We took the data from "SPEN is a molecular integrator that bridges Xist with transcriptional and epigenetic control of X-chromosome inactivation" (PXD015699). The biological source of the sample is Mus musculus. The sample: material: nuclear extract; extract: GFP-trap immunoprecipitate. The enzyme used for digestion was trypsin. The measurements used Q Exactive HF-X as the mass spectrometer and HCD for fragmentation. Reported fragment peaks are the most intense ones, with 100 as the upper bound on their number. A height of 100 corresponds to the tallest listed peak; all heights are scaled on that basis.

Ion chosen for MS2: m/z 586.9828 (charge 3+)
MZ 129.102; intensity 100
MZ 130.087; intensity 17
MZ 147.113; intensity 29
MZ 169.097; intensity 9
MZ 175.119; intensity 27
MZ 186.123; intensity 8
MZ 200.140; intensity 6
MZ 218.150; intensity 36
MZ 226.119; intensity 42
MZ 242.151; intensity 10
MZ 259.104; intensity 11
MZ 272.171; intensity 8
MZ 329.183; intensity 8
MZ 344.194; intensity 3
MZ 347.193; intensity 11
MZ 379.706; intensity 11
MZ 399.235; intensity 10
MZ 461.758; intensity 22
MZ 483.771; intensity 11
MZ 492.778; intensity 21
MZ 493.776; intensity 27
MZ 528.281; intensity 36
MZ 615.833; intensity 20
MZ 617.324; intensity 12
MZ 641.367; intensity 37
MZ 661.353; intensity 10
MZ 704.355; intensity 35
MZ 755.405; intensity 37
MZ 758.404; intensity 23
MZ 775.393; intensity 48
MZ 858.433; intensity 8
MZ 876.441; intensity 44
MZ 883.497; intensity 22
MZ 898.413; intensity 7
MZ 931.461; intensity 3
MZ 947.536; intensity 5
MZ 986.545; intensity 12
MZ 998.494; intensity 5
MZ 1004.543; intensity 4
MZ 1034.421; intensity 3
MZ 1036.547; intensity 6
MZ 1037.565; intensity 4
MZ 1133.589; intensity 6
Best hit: RIEELNKTASGNVEAK
Estimated confidence: 0.99
Elemental formula: C73H127N23O27; Explained intensity: 68%; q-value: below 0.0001; Taxon: Mus musculus; Observed mass: 1757.927 Da; Order taken from the database: R1-E3, G11-V13
Peak labels:
- y1, 147.113
- y2, 218.150
- y3, 347.193
- y6, 617.324
- y7, 704.355
- y8, 775.393
- y9, 876.441
- y10, 1004.543
- b3, 399.235
- b4, 528.281
- b5, 641.367
- b6, 755.405
- b7, 883.497
- b8++, 492.778
- y1-H2O, 129.102
- y1-NH3, 130.087
- y2-H2O, 200.140
- y3-H2O, 329.183
- y9-H2O, 858.433
- b8-H2O++, 483.771
- b9-H2O, 1037.565
- internal SGN, 259.104
- internal NKT, 344.194